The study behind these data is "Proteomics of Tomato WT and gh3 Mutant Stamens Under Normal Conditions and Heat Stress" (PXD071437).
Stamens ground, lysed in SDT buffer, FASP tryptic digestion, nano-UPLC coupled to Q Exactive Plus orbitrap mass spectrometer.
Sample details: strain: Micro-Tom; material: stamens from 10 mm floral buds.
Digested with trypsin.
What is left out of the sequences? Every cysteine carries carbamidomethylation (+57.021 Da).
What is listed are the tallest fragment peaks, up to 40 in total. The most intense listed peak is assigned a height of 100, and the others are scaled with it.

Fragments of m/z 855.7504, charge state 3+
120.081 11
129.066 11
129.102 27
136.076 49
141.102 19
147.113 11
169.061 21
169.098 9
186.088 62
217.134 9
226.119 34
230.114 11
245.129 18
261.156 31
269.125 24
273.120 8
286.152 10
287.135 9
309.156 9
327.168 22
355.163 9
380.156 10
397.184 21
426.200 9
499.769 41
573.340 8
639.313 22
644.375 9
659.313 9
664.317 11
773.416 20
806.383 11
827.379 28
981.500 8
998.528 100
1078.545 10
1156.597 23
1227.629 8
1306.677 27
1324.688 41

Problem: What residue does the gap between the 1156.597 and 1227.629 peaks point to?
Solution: The gap amounts to 71.032; the matching residue is alanine (A) at residue mass 71.037.

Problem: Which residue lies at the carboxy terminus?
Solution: K (lysine).

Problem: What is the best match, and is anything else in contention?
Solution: GQTQPFFGTNYPAGTPQEANVVNK
Match confidence: 99%
Other candidates: n/a

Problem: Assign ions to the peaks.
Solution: y1 at 147.113, y2 at 261.156, y5 at 573.340, y6 at 644.375, y7 at 773.416, y9 at 998.528, y9^2+ at 499.769, y11 at 1156.597, y12 at 1227.629, y13 at 1324.688, b2 at 186.088, b3 at 287.135, b6 at 659.313, b7 at 806.383, y1-18 at 129.102, y9-17 at 981.500, y13-18 at 1306.677, b2-17 at 169.061, b3-18 at 269.125, b4-18 at 397.184, internal AG at 129.066, internal PA-28 at 141.102, internal PA at 169.098, internal PF-28 at 217.134, internal QP at 226.119, internal QT at 230.114, internal PF at 245.129, internal GTN at 273.120, internal TQP-18 at 309.156, internal TQP at 327.168, internal PQE at 355.163, internal PQEA at 426.200, internal PQEANV at 639.313, imm. F at 120.081, imm. Y at 136.076

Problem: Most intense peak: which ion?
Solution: The peak at m/z 998.528 comes from y9, that is, the last 9 residues (PQEANVVNK), charge 1+.

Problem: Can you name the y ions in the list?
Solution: y1, y2, y5, y6, y7, y9, y11, y12 and y13.

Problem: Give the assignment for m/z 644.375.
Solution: The peak at m/z 644.375 is the ion y6, which here means the last 6 residues (ANVVNK), charge 1+.

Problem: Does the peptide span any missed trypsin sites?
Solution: No site was missed.